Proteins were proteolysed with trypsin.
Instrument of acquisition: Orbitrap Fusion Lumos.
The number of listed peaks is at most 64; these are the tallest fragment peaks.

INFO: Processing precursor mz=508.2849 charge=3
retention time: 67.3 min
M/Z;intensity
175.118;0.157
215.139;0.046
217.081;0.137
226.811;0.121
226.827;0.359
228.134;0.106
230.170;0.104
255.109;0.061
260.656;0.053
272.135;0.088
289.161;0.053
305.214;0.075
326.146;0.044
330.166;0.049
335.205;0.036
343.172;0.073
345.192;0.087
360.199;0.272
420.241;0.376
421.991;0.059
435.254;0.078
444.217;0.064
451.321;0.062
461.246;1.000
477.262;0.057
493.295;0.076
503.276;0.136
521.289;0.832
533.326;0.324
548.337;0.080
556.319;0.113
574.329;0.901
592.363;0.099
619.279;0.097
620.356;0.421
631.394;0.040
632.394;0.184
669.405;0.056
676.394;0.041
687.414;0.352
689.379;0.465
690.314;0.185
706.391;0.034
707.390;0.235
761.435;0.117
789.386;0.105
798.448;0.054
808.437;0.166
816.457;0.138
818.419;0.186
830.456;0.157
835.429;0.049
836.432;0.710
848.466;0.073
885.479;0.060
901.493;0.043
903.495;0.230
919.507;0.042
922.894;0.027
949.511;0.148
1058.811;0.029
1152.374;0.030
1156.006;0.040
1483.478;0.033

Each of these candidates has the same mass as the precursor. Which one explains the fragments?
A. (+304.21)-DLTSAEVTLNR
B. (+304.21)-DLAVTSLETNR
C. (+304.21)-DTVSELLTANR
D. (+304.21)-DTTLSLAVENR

Option C.

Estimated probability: 0.99
Annotation: {"y1": 175.12, "y2": 289.16, "y3": 360.20, "y4": 461.25, "y5": 574.33, "y6": 687.41, "y7": 816.46, "y8": 903.50, "b1": 420.24, "b2": 521.29, "b3": 620.36, "b4": 707.39, "b5": 836.43, "b6": 949.51, "y2-NH3": 272.14, "y3-NH3": 343.17, "y4-NH3": 444.22, "y5-H2O": 556.32, "y6-H2O": 669.41, "y6-H2O(2+)": 335.21, "y7-H2O": 798.45, "y8-H2O": 885.48, "b2-H2O": 503.28, "b4-H2O": 689.38, "b5-H2O": 818.42, "a2": 493.30, "a3": 592.36, "a5": 808.44, "internal LT": 215.14, "internal SE": 217.08, "internal SEL": 330.17, "tag ion": 305.21}